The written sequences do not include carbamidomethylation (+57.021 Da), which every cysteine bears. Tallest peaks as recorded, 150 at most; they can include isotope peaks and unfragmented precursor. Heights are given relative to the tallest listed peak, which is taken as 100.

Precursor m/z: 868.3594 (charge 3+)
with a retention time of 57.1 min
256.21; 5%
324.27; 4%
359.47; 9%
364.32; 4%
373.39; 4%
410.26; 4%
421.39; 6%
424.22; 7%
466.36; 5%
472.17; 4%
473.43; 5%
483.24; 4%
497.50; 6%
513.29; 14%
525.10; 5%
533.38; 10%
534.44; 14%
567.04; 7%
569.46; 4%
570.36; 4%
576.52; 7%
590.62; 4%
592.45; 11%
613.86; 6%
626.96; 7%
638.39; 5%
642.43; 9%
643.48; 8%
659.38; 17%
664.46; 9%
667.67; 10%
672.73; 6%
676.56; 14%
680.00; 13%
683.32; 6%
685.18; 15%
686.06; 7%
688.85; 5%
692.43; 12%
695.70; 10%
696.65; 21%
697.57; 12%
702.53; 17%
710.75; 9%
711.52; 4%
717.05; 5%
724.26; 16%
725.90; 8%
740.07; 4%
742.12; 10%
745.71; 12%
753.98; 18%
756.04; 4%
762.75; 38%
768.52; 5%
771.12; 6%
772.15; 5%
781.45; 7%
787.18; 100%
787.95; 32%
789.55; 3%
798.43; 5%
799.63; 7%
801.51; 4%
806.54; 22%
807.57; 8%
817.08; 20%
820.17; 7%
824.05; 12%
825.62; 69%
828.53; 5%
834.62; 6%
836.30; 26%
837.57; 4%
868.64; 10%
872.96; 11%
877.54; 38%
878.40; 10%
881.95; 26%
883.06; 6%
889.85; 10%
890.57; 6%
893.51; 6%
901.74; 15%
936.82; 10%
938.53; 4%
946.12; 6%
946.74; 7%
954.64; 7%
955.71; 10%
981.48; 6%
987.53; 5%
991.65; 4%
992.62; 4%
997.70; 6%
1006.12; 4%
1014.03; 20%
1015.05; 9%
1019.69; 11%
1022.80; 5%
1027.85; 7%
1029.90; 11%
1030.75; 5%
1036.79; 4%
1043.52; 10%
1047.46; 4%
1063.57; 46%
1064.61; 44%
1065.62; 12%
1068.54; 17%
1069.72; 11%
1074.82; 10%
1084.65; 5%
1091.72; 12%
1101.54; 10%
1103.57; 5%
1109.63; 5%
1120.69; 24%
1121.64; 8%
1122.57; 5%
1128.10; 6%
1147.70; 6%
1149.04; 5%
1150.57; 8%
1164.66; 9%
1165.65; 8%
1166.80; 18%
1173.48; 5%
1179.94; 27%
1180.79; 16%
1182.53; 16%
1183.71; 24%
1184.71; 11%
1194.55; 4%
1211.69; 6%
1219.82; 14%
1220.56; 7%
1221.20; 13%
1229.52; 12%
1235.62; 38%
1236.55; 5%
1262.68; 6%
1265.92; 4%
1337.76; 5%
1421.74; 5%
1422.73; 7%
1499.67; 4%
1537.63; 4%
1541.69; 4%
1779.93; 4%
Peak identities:
ion	m/z
y5	533.38
y6	696.65
y7	825.62
y9	1068.54
y11++	685.18
y13++	771.12
b5	576.52
b7	806.54
b8	877.54
b9	1063.57
b11	1235.62
b12	1421.74
b13++	768.52
y10-H2O	1164.66
y15-H2O	1779.93
b4-H2O	421.39
b10-NH3	1103.57
b12-H2O++	702.53
b18-H2O++	1091.72
y20++ or y10	1182.53
y6 13C	697.57
b8 13C	878.40
y9 13C	1069.72
b11 13C	1236.55
What it could be:
#1 [Gln->pyro-Glu]-QQQAHDDAWGDWNNEEYEGSLK [99%]
Mods: cyclisation to pyroglutamate on the N-terminus | Monoisotopic mass: 2602.0633 Da | Share of listed intensity explained: 25% | Cleavages seen: 10 of 21 | Species: Drosophila melanogaster | Precursor neutral mass: 2602.056 Da

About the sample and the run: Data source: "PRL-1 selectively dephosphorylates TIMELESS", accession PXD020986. Organism(s): Drosophila melanogaster. Proteins were cut into peptides with trypsin. Mass spectrometer LTQ Orbitrap Elite, fragmentation CID. The fragment scans are low resolution (about ±0.5 m/z).